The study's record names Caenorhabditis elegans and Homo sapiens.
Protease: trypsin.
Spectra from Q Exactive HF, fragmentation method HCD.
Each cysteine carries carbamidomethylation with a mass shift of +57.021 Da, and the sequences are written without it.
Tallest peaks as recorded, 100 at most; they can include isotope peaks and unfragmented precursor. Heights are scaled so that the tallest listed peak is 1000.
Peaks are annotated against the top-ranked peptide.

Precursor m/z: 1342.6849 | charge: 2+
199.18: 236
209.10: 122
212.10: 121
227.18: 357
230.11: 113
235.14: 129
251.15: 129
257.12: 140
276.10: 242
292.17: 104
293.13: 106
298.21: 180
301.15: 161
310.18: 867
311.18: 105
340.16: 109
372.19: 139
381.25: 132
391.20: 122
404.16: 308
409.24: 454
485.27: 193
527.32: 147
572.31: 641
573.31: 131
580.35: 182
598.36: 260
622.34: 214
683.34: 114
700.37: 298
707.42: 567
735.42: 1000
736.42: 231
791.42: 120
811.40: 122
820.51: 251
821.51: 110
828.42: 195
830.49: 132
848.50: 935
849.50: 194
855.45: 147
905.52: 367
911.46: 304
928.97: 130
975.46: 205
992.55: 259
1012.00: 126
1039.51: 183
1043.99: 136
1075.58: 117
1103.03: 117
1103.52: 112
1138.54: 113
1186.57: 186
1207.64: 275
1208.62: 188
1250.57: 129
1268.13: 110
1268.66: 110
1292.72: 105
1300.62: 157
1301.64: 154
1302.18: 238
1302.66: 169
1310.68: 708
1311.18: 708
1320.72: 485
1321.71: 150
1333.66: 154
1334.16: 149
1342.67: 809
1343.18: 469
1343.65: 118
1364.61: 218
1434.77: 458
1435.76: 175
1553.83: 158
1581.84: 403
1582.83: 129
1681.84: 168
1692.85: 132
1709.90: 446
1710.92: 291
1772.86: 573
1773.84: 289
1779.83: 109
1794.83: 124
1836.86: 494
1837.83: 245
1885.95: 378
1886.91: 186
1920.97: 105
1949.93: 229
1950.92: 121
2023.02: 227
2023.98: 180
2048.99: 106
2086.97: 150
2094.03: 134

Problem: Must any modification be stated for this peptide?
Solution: Yes, the peptide carries oxidation on M17.

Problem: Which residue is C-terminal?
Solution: K = lysine.

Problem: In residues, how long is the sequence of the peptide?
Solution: It has 23 residues.

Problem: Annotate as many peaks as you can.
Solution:
310.18 y2 +YK
409.24 y3 +V
572.31 y4 +Y
700.37 y5 +Q
828.42 y6 +Q
975.46 y7 +M[Oxidation]
1103.52 y8 +Q
1250.57 y9 +F
1364.61 y10 +N
1779.83 y14
1836.86 y15 +G
1949.93 y16 +L
2086.97 y17 +H
1043.99 y17²⁺
227.18 b2 +LL
298.21 b3 +A
527.32 b5 +TQ
598.36 b6 +A
735.42 b7 +H
848.50 b8 +L
905.52 b9 +G
992.55 b10 +S
1207.64 b12 +TN
1320.72 b13 +L
1434.77 b14 +N
1581.84 b15 +F
791.42 b15²⁺
1709.90 b16 +Q
855.45 b16²⁺
928.97 b17²⁺ +M[Oxidation]
1138.54 b20²⁺ +QQY
292.17 y2-H2O
683.34 y5-NH3
811.40 y6-NH3
911.46 y7-CH4SO
1772.86 y15-CH4SO
1885.95 y16-CH4SO
1012.00 y17-CH4SO²⁺
2094.03 y18-CH4SO
381.25 b4-H2O
580.35 b6-H2O
830.49 b8-H2O
1075.58 b11-H2O
1692.85 b16-NH3
199.18 a2
707.42 a7
820.51 a8
1310.68 parent-CH4SO²⁺
1333.66 parent-H2O²⁺
1342.67 parent²⁺
209.10 int. AH
212.10 int. TQ-H2O
230.11 int. TQ
251.15 int. HL
257.12 int. QQ
276.10 int. QM[Oxidation]
301.15 int. ATQ
372.19 int. ATQA
391.20 int. QYV
404.16 int. QM[Oxidation]Q
311.18 y2 iso1
573.31 y4 iso1
736.42 b7 iso1
821.51 a8 iso1
849.50 b8 iso1
1311.18 parent-CH4SO²⁺ iso1
1334.16 parent-H2O²⁺ iso1
1343.18 parent²⁺ iso1
1435.76 b14 iso1
1950.92 y16 iso1

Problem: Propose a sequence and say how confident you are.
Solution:
* LLATQAHLGSTNLNFQM[Oxidation]QQYVYK [99%]

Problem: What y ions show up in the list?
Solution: y2, y3, y4, y5, y6, y7, y8, y9, y10, y14, y15, y16 and y17.

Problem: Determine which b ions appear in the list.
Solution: b2, b3, b5, b6, b7, b8, b9, b10, b12, b13, b14, b15, b16, b17 and b20.

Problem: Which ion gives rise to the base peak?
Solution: The peak at m/z 735.42 belongs to b7, i.e. the first 7 residues (LLATQAH), charge 1+.

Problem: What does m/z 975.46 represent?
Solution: It is y7 at m/z 975.46: the last 7 residues (MQQYVYK), charge 1+.